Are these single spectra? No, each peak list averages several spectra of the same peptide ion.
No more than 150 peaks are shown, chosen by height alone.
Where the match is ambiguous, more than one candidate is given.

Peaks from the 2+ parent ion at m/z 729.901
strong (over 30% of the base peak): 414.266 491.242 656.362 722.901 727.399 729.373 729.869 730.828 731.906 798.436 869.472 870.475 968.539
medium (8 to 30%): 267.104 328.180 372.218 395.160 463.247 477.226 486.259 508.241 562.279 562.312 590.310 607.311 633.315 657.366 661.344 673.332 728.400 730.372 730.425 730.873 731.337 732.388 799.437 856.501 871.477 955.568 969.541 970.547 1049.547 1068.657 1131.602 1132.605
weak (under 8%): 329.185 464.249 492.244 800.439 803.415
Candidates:
1. LDVYVAAAGINPQK	99%
Modified residues: none
Formula: C66H107N17O20
Monoisotopic mass: 1457.7878 Da
Fragment annotation: 372.22 y3; 486.26 y4; 656.36 y6; 727.40 y7; 798.44 y8; 869.47 y9; 968.54 y10; 1131.60 y11; 328.18 b3; 491.24 b4; 590.31 b5; 661.34 b6; 732.39 b7; 803.42 b8; 463.25 a4; 562.31 a5; 477.23 internal DVYV; 329.19 b3 M+1; 464.25 a4 M+1; 492.24 b4 M+1; 657.37 y6 M+1; 728.40 y7 M+1; 799.44 y8 M+1; 800.44 y8 M+2; 870.48 y9 M+1; 871.48 y9 M+2; 969.54 y10 M+1; 970.55 y10 M+2; 1132.61 y11 M+1

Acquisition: Sample source (organism): Zea mays. Fragmentation = CID.